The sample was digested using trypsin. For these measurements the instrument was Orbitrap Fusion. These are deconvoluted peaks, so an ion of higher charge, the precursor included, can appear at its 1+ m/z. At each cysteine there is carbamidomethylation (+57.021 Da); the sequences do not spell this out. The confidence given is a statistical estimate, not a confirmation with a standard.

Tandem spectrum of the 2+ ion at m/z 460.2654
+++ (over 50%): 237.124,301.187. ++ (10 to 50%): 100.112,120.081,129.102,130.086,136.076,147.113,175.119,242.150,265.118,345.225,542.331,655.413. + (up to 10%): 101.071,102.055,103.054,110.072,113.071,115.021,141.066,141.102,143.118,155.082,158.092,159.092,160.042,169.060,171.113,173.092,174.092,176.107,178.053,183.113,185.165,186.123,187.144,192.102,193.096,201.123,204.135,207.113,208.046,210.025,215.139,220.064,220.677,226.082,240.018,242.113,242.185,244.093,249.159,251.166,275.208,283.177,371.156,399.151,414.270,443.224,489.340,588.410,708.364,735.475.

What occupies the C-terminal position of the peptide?
It is lysine (K).

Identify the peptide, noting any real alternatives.
TYIGALPGK
Confidence in the match: 99%

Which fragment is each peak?
237.124 -> a2+ | 301.187 -> y3+ | 129.102 -> y1-H2O+ | 542.331 -> y6+ | 136.076 -> immonium Y | 265.118 -> b2+ | 655.413 -> y7+ | 147.113 -> y1+ | 130.086 -> y1-NH3+ | 242.150 -> int IGA | 204.135 -> y2+ | 283.177 -> y3-H2O+ | 414.270 -> y4+ | 171.113 -> int IG | 143.118 -> int IG-CO | 155.082 -> int PG | 186.123 -> y2-H2O+

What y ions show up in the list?
y1, y2, y3, y4, y6 and y7.

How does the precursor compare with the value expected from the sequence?
The deviation from the calculated m/z of 460.2660 is -1.3 ppm.

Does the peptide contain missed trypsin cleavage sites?
Zero.